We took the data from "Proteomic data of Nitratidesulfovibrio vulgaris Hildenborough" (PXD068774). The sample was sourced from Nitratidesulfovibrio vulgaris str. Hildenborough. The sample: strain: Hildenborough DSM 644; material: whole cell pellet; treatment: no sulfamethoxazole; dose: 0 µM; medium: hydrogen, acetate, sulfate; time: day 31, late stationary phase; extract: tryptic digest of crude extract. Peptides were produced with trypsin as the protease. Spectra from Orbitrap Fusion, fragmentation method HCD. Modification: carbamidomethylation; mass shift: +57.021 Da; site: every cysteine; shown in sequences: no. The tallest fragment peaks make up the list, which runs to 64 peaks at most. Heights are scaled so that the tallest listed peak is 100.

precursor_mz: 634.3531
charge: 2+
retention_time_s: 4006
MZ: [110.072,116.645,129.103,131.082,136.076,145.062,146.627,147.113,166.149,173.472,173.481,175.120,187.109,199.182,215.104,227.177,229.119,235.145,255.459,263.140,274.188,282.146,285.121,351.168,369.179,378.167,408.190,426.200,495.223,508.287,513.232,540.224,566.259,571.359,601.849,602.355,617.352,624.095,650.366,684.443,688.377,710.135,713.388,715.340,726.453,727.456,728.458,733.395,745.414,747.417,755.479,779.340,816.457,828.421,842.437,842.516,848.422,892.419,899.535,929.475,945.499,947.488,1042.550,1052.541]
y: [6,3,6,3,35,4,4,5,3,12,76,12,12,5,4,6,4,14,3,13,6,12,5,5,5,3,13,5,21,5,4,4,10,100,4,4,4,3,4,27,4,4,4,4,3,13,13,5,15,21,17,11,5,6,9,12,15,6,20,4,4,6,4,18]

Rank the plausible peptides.
[Gln->pyro-Glu]-QVASGSAIPSLVR (0.99)

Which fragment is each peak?
y1+ = 175.120, y2+ = 274.188, y5+ = 571.359, y6+ = 684.443, y7+ = 755.479, y8+ = 842.516, y9+ = 899.535, b3+ = 282.146, b4+ = 369.179, b5+ = 426.200, b6+ = 513.232, b4-H2O+ = 351.168, b5-H2O+ = 408.190, b6-H2O+ = 495.223, b7-H2O+ = 566.259